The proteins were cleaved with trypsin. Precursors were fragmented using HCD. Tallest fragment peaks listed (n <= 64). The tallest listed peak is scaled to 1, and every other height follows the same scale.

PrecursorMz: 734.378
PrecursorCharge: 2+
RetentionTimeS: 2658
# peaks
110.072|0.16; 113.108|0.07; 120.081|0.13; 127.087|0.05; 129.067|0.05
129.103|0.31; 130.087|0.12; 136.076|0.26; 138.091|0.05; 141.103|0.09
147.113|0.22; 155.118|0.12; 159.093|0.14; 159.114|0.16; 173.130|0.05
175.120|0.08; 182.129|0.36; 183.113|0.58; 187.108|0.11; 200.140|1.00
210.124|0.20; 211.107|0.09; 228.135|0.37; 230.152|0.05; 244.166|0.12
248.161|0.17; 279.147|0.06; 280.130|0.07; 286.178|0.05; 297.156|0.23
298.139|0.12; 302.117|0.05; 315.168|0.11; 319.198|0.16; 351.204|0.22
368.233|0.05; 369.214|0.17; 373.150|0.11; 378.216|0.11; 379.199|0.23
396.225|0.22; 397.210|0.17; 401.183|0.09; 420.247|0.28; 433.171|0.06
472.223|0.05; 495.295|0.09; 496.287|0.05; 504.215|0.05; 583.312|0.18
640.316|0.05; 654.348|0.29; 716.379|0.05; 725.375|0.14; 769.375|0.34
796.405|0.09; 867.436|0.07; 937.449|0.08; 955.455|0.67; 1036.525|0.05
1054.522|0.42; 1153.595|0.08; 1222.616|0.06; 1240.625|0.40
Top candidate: QVSVVWDAYTATK - 0.99
Explained intensity: 71%
Backbone bonds with an ion: 11 of 12
Precursor neutral mass: 1466.741 Da
Peak labels:
- a2, 200.14
- y8, 955.46
- y9, 1054.52
- y11, 1240.63
- b2, 228.14
- y7, 769.38
- y1-H2O, 129.10
- y6, 654.35
- y4, 420.25
- imm. Y, 136.08
- b3-H2O, 297.16
- y1, 147.11
- b4-H2O, 396.23
- b2-H2O, 210.12
- y5, 583.31
- y2, 248.16
- b4-NH3, 397.21
- y3, 319.20
- int VS-CO, 159.11
- imm. W, 159.09
- precursor-H2O^2, 725.38
- b3-NH3, 298.14
- y1-NH3, 130.09
- int VS, 187.11
- int WDA, 373.15
- b3, 315.17
- b5-H2O, 495.30
- int VWD, 401.18
- b2-NH3, 211.11
- b7-H2O, 796.41
- y8-H2O, 937.45
- y10, 1153.60
- b8-H2O, 867.44
- y11-H2O, 1222.62
- int VWDA, 472.22
- int WD, 302.12
- int VSV, 286.18
- y2-H2O, 230.15